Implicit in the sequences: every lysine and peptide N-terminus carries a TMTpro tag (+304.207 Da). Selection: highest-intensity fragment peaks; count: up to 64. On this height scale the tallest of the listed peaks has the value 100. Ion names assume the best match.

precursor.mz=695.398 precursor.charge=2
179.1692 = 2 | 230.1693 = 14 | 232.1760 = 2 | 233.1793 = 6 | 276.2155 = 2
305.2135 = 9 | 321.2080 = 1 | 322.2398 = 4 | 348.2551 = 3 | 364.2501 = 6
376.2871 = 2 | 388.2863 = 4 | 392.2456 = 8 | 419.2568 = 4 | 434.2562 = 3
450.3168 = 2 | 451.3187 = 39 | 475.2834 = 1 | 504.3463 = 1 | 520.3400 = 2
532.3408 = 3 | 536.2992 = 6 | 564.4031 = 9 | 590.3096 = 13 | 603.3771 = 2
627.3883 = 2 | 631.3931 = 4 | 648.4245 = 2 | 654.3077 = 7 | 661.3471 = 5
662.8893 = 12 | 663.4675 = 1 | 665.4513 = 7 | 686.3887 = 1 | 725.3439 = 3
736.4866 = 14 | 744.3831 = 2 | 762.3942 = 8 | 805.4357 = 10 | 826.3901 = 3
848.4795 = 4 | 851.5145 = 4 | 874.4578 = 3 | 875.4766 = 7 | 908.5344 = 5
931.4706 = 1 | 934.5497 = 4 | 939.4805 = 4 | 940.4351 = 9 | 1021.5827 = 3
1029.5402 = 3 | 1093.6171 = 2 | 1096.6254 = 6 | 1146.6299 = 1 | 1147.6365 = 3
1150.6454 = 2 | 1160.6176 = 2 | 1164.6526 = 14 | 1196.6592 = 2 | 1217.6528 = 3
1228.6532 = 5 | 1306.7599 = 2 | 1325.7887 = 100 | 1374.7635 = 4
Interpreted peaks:
y1 +K 451.3187
y2 +L 564.4031
y3 +T 665.4513
y4 +A 736.4866
y5 +D 851.5145
b1 +S 392.2456
b3 +M[+15.9949]D 654.3077
b4 +A 725.3439
b5 +T 826.3901
b6 +L 939.4805
y3-NH3 648.4245
y6-CH4SO 934.5497
b2-CH4SO 475.2834
b3-CH4SO 590.3096
b4-CH4SO 661.3471
b5-CH4SO 762.3942
b6-CH4SO 875.4766
a1 364.2501
parent-H2O++ 686.3887
whole tag 305.2135
Putative peptide: SM[+15.9949]DATLK
Match probability: 0.99
Also possible: none
PTMs: oxidation on M2 | Formula: C47[13C]14H106N10[15N]4O19S | Share of listed intensity explained: 37% | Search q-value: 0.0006

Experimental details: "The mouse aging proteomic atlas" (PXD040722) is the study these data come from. The sample was prepared from Mus musculus. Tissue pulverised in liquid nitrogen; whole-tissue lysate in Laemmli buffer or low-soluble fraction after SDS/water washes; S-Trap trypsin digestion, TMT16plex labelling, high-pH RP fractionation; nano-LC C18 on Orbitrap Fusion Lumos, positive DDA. Experimental condition: strain: C57BL/6J; genotype: wild type; mixed in run: ages 6, 15, 24 and 30 months. The protease here was trypsin. The mass spectrometer used for acquisition was Orbitrap Fusion Lumos.